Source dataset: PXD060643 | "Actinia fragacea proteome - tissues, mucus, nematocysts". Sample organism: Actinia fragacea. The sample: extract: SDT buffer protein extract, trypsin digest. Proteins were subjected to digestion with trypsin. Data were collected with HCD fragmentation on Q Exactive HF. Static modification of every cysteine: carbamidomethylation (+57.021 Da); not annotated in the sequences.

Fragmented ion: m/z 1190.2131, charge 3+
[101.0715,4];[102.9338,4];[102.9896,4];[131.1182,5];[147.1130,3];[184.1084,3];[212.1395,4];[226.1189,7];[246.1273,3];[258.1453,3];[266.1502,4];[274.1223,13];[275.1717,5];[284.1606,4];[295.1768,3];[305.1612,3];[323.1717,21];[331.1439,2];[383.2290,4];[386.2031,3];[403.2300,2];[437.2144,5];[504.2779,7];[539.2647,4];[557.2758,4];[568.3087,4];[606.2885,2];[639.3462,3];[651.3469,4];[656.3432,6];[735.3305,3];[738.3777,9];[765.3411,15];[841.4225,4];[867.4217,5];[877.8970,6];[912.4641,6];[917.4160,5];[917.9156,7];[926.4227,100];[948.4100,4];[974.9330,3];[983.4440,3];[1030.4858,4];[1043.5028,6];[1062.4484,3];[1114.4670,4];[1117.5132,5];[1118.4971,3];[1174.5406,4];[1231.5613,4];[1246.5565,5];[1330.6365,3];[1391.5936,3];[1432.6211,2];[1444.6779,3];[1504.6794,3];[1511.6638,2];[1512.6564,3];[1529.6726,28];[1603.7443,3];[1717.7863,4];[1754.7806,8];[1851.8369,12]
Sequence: LCPSVVGQAMMGCLVNPPQPGEESYESFTQQK, probability 99%
Error: +0.9 ppm
Intensity explained: 88%
Observed mass: 3567.617 Da
Residues whose order the peaks leave open: L1-C2, P3-V5, G7-Q8, P18-Q19, G21-E22
Peak assignments:
[101.0715,4] imm(Q);[102.9338,4] ?;[102.9896,4] ?;[131.1182,5] ?;[147.1130,3] y1;[184.1084,3] ?;[212.1395,4] ?;[226.1189,7] internal PQ;[246.1273,3] a2;[258.1453,3] y2-NH3;[266.1502,4] internal PSV-H2O;[274.1223,13] b2;[275.1717,5] y2;[284.1606,4] internal PSV;[295.1768,3] ?;[305.1612,3] ?;[323.1717,21] internal PPQ;[331.1439,2] internal QAM;[383.2290,4] internal PSVV;[386.2031,3] y3-NH3;[403.2300,2] y3;[437.2144,5] internal NPPQ;[504.2779,7] y4;[539.2647,4] b5-H2O;[557.2758,4] b5;[568.3087,4] internal PSVVGQ;[606.2885,2] internal PPQPGE;[639.3462,3] ?;[651.3469,4] y5;[656.3432,6] b6;[735.3305,3] ?;[738.3777,9] y6;[765.3411,15] y13²⁺;[841.4225,4] b8;[867.4217,5] y7;[877.8970,6] y15²⁺;[912.4641,6] b9;[917.4160,5] y16-H2O²⁺;[917.9156,7] y16-NH3²⁺;[926.4227,100] y16²⁺;[948.4100,4] ?;[974.9330,3] y17-NH3²⁺;[983.4440,3] y17²⁺;[1030.4858,4] y8;[1043.5028,6] b10;[1062.4484,3] ?;[1114.4670,4] ?;[1117.5132,5] y9;[1118.4971,3] ?;[1174.5406,4] b11;[1231.5613,4] b12;[1246.5565,5] y10;[1330.6365,3] ?;[1391.5936,3] b13;[1432.6211,2] y12;[1444.6779,3] ?;[1504.6794,3] b14;[1511.6638,2] y13-H2O;[1512.6564,3] y13-NH3;[1529.6726,28] y13;[1603.7443,3] b15;[1717.7863,4] b16;[1754.7806,8] y15;[1851.8369,12] y16